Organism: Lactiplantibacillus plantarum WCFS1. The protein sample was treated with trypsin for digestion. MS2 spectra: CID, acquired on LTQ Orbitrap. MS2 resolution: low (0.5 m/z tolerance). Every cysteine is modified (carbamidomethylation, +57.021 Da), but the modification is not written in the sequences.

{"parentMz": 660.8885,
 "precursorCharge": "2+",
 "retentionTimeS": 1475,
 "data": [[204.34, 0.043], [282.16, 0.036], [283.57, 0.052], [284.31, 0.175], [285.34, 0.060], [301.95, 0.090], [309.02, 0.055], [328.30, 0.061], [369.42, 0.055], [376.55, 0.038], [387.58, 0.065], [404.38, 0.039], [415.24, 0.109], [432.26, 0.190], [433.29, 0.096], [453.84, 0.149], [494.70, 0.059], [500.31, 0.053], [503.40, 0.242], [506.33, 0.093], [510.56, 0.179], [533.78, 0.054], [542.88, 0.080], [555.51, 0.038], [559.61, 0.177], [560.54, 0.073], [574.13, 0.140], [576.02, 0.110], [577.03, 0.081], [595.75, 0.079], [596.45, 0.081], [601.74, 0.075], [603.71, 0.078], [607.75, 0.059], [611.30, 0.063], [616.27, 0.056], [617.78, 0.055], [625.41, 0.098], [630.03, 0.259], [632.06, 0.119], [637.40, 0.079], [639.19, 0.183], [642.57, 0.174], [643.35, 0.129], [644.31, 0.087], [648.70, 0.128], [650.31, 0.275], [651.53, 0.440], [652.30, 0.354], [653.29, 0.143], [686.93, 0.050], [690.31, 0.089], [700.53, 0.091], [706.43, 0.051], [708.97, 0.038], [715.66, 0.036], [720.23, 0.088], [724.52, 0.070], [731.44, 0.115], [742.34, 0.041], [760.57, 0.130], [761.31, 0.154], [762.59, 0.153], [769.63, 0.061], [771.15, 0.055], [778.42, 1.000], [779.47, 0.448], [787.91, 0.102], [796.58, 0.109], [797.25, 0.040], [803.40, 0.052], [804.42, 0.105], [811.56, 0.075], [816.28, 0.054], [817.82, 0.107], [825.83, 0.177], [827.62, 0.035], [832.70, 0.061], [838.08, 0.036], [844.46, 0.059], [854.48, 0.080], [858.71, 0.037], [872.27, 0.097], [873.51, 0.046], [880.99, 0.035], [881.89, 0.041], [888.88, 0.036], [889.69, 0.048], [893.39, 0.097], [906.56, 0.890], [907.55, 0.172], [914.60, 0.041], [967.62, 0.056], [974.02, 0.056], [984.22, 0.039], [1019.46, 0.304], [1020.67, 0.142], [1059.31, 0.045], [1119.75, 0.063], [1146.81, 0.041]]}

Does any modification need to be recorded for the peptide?
None to report.

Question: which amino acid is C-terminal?
The residue is arginine (R).

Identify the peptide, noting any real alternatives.
1. TTVIKQFAGISR (prob. 99%)

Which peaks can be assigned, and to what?
415.24 = b(4)+; 432.26 = y(4)+; 453.84 = y(8)++; 503.40 = y(5)+; 510.56 = y(9)++; 650.31 = y(6)+; 651.53 = parent-H2O++; 778.42 = y(7)+; 779.47 = y(7)+ iso1; 906.56 = y(8)+; 907.55 = y(8)+ iso1; 1019.46 = y(9)+

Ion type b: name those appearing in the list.
b4.

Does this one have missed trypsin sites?
Uncut after K5; total 1.

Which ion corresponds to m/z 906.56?
It is y(8)+ at m/z 906.56: the last 8 residues (KQFAGISR), charge 1+.